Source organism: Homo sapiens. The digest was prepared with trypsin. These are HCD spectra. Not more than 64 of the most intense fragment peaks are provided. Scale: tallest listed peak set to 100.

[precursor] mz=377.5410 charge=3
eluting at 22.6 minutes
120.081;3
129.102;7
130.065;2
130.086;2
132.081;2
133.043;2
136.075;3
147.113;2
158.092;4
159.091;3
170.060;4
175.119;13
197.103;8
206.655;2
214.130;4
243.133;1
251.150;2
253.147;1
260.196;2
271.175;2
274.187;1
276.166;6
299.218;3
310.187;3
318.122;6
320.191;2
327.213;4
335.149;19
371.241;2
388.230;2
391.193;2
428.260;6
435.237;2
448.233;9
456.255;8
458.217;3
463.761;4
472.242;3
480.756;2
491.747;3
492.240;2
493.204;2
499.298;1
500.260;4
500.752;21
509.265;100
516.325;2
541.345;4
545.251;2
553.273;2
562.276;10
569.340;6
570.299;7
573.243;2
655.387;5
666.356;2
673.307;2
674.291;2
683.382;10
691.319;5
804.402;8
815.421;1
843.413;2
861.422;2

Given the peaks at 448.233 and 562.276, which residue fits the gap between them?
The step is 114.043; asparagine (N) has residue mass 114.043 and matches it.

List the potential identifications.
IGRLENLC[+57.0215]R
Confidence: confident

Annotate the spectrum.
mz,ion
509.265,y8^2+
500.752,y8-NH3^2+
335.149,y2
175.119,y1
683.382,b6
562.276,y4
448.233,y3
456.255,int GRLE
804.402,y6
318.122,y2-NH3
569.340,b5
276.166,b5-H2O^2+
691.319,y5
655.387,a6
541.345,a5
327.213,b3
214.130,int GR
158.092,y1-NH3
500.260,y8-H2O^2+
299.218,a3
472.242,y7-NH3^2+
310.187,b3-NH3
133.043,imm C(cam)
666.356,b6-NH3
673.307,y5-H2O
545.251,y4-NH3
480.756,y7^2+
674.291,y5-NH3
243.133,int LE

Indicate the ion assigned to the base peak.
m/z 509.265 corresponds to y8^2+, i.e. the last 8 residues (GRLENLCR), charge 2+.

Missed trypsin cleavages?
Cleavage was missed after R3, for a total of 1.

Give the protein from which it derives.
Beta-taxilin (TXLNB, Q8N3L3), residues 437 to 445.